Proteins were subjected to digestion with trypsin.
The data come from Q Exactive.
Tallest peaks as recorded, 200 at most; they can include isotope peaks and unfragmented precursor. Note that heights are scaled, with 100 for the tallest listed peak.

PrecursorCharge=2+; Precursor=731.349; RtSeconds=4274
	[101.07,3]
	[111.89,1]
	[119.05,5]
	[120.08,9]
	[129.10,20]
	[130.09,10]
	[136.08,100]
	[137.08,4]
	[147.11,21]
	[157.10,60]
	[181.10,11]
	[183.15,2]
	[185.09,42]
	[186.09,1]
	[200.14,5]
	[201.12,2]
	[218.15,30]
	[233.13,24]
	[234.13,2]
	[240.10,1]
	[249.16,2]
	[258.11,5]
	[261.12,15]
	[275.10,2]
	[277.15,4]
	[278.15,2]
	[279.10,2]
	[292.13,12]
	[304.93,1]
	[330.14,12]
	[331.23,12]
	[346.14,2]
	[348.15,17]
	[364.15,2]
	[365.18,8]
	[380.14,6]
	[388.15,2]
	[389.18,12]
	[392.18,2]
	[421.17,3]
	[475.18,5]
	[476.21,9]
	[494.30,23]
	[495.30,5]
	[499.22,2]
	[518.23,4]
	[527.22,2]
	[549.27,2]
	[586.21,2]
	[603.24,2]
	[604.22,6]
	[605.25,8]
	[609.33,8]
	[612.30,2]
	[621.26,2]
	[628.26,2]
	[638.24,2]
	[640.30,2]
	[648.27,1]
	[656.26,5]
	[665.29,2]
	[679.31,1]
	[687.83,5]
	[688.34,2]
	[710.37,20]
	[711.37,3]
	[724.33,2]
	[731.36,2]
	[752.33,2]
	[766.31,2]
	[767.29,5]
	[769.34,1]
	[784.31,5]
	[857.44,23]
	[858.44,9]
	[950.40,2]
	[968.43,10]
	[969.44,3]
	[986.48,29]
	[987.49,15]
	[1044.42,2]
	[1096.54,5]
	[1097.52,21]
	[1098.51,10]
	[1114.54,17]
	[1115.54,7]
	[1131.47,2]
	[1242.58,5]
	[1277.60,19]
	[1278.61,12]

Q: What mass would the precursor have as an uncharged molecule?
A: The calculation (m/z − 1.00728) × 2 returns 1460.683 Da.

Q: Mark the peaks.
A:
  147.11 y1
  218.15 y2
  331.23 y3
  494.30 y4
  609.33 y5
  710.37 y6
  857.44 y7
  986.48 y8
  1114.54 y9
  1277.60 y10
  687.83 y11(2+)
  185.09 b2
  348.15 b3
  476.21 b4
  605.25 b5
  752.33 b6
  129.10 y1-H2O
  130.09 y1-NH3
  200.14 y2-H2O
  201.12 y2-NH3
  1096.54 y9-H2O
  1097.52 y9-NH3
  679.31 y11-NH3(2+)
  330.14 b3-H2O
  157.10 a2
  724.33 a6
  233.13 PY-CO internal
  240.10 QE-H2O internal
  249.16 YL-CO internal
  258.11 QE internal
  261.12 PY internal
  277.15 YL internal
  279.10 DY internal
  292.13 YQ internal
  364.15 FTD internal
  380.14 TDY internal
  389.18 PYQ internal
  392.18 DYL internal
  421.17 YQE internal
  527.22 FTDY internal
  665.29 PYQEF internal
  101.07 imm. Q
  120.08 imm. F
  136.08 imm. Y
  137.08 imm. Y M+1
  186.09 b2 M+1
  234.13 PY-CO internal M+1
  495.30 y4 M+1
  858.44 y7 M+1
  987.49 y8 M+1
  1098.51 y9-NH3 M+1
  1115.54 y9 M+1
  1278.61 y10 M+1

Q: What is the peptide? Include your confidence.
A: SPYQEFTDYLAK
Match probability: 99%
Competing matches: none close

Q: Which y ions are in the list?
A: y1, y2, y3, y4, y5, y6, y7, y8, y9, y10 and y11.

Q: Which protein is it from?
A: Small ribosomal subunit protein uS5 (DPMN_029944, A0A9D4RFR0), residues 373 to 384 (not unique: other genes encoding it, 1).

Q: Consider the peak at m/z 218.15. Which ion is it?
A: mz=218.15; ion=y2; description=the last 2 residues (AK), charge 1+

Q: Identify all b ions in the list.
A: b2, b3, b4, b5 and b6.